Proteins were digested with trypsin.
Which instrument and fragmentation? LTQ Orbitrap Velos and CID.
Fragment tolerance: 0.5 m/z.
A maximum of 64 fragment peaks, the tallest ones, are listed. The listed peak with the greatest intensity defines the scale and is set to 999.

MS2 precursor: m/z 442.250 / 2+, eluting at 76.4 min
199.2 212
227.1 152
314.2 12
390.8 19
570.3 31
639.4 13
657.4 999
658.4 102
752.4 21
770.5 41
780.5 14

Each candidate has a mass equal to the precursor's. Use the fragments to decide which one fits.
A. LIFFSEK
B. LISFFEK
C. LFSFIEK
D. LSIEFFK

Chosen: B (LISFFEK). The b and y ion matches total 3 for A, 5 for B, 1 for C and 3 for D.

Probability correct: 98%
Fragment ions: a(2) at 199.2 | b(2) at 227.1 | b(3) at 314.2 | y(4) at 570.3 | y(5)-H2O at 639.4 | y(5) at 657.4 | y(5) isotope at 658.4 | y(6)-H2O at 752.4 | y(6) at 770.5